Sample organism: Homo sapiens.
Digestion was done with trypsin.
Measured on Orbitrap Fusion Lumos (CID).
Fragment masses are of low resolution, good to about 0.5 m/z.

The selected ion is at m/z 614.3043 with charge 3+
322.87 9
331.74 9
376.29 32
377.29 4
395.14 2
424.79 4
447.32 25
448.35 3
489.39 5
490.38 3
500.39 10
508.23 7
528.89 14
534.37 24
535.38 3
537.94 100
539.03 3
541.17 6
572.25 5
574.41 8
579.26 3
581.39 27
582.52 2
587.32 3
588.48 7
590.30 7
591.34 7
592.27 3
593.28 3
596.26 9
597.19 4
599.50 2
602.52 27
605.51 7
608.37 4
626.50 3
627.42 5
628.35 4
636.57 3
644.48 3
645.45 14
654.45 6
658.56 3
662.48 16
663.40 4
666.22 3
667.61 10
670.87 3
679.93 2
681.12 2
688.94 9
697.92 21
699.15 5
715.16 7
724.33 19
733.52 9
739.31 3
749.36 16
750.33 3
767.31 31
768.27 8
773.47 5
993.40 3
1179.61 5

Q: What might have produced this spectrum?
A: SC[+57.0215]M[+15.9949]LTGTPESVQSAK[+229.1629] (0.99)

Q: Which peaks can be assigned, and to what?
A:
331.74  y4^2
376.29  y1
377.29  y1 isotope
395.14  b3
447.32  y2
448.35  y2 isotope
489.39  y7^2
508.23  b4
528.89  y8-H2O^2
534.37  y3
535.38  y3 isotope
537.94  y8^2
581.39  b11-H2O^2
588.48  y9^2
590.30  b11^2
644.48  y4-H2O
645.45  b12-H2O^2 or y4-NH3
662.48  y4
663.40  y4 isotope
666.22  b6
667.61  y11^2
688.94  b13-H2O^2
697.92  b13^2
724.33  b14-H2O^2 or y12^2
733.52  b14^2
749.36  b7-H2O
750.33  b7-H2O isotope
767.31  b7
768.27  b7 isotope
993.40  b9
1179.61  b11

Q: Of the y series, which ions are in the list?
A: y1, y2, y3, y4, y7, y8, y9 and y11.

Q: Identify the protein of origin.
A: Far upstream element-binding protein 1 (FUBP1, Q96AE4), residues 147 to 161.

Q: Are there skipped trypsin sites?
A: Zero.

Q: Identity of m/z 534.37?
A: The peak at m/z 534.37 belongs to y3, i.e. the last 3 residues (SAK), charge 1+.